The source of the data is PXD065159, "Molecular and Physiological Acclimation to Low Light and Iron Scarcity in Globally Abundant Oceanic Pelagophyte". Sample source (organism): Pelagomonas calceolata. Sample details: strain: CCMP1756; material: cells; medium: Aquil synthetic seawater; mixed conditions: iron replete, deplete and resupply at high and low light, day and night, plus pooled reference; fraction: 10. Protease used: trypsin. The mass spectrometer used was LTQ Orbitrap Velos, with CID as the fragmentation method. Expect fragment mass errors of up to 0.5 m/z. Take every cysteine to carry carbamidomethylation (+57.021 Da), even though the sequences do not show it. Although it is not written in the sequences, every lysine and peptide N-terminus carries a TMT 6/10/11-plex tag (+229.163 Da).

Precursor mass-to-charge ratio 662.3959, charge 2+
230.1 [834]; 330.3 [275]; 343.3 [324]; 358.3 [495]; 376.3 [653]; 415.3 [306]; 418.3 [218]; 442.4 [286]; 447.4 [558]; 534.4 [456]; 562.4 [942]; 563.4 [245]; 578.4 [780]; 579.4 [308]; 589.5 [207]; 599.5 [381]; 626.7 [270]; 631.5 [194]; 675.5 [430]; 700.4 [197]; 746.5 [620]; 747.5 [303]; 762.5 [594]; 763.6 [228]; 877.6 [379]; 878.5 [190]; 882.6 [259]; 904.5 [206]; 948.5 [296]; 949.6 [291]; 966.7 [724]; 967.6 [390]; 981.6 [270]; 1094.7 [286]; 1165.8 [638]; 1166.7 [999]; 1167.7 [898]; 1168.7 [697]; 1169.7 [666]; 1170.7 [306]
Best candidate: QGFLAMAK, 99%
Monoisotopic mass: 1322.7786 Da
Precursor mass error: -1.0 ppm
Share of listed intensity explained: 52%
Backbone bonds with an ion: 7 of 7
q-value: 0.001
Protein: Uncharacterized protein (PECAL_3P08310, A0A8J2SFF2)
Location: 34-41
Taxon: Pelagomonas calceolata
Precursor neutral mass: 1322.777 Da
Matched peaks: 330.3 -> a1, 358.3 -> b1, 376.3 -> y1, 415.3 -> b2, 447.4 -> y2, 534.4 -> a3, 562.4 -> b3, 563.4 -> b3 iso1, 578.4 -> y3, 579.4 -> y3 iso1, 675.5 -> b4, 746.5 -> b5, 747.5 -> b5 iso1, 762.5 -> y5, 763.6 -> y5 iso1, 877.6 -> b6, 878.5 -> b6 iso1, 948.5 -> b7, 966.7 -> y7, 967.6 -> y7 iso1